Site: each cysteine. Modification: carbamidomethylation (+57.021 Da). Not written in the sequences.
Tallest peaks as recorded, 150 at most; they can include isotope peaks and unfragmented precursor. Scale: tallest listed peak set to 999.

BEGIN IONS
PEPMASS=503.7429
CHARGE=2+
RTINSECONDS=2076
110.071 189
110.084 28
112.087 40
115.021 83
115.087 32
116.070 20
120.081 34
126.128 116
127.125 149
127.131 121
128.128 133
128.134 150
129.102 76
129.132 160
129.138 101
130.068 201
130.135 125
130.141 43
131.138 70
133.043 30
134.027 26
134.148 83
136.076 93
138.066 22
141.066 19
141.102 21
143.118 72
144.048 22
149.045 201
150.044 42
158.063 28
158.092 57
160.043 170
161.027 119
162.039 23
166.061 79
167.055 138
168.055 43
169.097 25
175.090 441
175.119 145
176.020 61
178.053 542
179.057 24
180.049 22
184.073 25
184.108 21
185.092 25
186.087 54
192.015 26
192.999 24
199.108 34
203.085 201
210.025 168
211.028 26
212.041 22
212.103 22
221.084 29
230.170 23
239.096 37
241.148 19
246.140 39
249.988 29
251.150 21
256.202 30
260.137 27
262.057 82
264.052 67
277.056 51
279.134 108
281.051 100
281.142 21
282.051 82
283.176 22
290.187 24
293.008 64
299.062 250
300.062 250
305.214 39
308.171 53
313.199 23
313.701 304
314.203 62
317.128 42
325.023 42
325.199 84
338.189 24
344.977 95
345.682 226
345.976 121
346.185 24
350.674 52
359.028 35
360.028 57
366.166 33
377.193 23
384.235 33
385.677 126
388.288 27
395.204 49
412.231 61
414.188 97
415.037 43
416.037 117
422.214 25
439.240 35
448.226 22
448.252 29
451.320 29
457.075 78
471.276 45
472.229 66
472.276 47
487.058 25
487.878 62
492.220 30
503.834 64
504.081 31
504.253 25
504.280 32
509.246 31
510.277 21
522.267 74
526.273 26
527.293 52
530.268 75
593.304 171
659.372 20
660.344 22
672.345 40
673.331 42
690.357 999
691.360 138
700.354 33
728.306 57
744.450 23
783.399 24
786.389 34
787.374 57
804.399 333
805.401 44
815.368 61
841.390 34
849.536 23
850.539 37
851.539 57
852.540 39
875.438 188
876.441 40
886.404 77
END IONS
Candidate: MANPARSPY
Conf.: almost certain
Modifications: none
Elemental formula: C43H67N13O13S
Calculated monoisotopic mass: 1005.4702 Da
Mass error: +1.0 ppm
Share of listed intensity explained: 30%
Cleavage: one end was not made by the enzyme
Residues whose order the peaks leave open: P8-Y9
Assignments:
112.087 → imm R-NH3
136.076 → imm Y
175.090 → a2
203.085 → b2
279.134 → y2
317.128 → b3
325.199 → PAR internal
345.682 → y6 2+
346.185 → y6 2+ 13C
366.166 → y3
412.231 → PARS internal
439.240 → NPAR internal
522.267 → y4
593.304 → y5
672.345 → y6-H2O
673.331 → y6-NH3
690.357 → y6
691.360 → y6 13C
786.389 → y7-H2O
787.374 → y7-NH3
804.399 → y7
805.401 → y7 13C
875.438 → y8
876.441 → y8 13C

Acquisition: The study's record names Acyrthosiphon pisum and Mus musculus. The sample: material: tissue membrane protein fraction (pooled TMT mix of six tissues); tmt channels: kidney, heart, brain, liver, brown adipose tissue, white adipose tissue (2 replicates each), tissue mixture; extract: SDC-ACE enriched de-palmitoylated peptides; method: TMTpro labelling, high pH RP fractionation, Orbitrap Exploris 480, HCD; fraction: high pH fraction 02. Proteins were digested with trypsin. Which fragmentation method? HCD.